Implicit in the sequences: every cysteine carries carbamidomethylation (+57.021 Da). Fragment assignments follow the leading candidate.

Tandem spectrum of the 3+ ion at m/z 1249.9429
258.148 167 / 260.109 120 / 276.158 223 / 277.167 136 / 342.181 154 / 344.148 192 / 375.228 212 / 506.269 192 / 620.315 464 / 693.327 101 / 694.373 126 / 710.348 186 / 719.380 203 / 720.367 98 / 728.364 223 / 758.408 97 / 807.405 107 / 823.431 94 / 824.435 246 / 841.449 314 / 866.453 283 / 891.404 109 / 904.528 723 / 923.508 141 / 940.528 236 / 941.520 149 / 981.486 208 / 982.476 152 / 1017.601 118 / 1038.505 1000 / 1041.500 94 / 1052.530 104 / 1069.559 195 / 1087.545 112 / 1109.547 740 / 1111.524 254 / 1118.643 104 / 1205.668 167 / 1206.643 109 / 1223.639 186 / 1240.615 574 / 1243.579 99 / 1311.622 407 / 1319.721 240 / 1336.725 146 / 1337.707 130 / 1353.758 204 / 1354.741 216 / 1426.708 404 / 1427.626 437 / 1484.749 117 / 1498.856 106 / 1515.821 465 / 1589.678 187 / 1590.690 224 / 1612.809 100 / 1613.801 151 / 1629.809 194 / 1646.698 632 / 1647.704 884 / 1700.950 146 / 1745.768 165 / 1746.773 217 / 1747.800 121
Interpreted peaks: y2 +EK at 276.158 | y3 +V at 375.228 | y4 +M at 506.269 | y5 +N at 620.315 | y6 +V at 719.380 | y7 +F at 866.453 | y8 +D at 981.486 | y9 +G at 1038.505 | y10 +A at 1109.547 | y12 +AM at 1311.622 | y14 +YD at 1589.678 | y15 +G at 1646.698 | y16 +V at 1745.768 | b4 at 342.181 | b8 at 728.364 | b9 +I at 841.449 | b10 +V at 940.528 | b11 +E at 1069.559 | b13 +K[Carbamyl]I at 1353.758 | y2-18 at 258.148 | b8-18 at 710.348 | b9-18 at 823.431 | b9-17 at 824.435 | b10-17 at 923.508 | b11-17 at 1052.530 | b12-17 at 1223.639 | b13-17 at 1336.725 | internal-MQ at 260.109 | y14 13C at 1590.690 | y15 13C at 1647.704 | y16 13C at 1746.773
Top candidate: NAGVEGSLIVEK[Carbamyl]IMQSSSEVGYDAMAGDFVNMVEK - 90%
Elemental formula: C159H255N41O57S3
Calculated mass: 3746.7478 Da
Bond coverage: 19 of 34
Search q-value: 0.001
Precursor neutral mass: 3746.807 Da

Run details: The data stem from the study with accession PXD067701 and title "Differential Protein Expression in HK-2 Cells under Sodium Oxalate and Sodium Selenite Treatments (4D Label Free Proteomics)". The biological source of the sample is Homo sapiens. Conditions of this sample: strain: HK-2; material: cells. Digestion enzyme: trypsin. Fragment spectra were generated by HCD and measured on Q Exactive.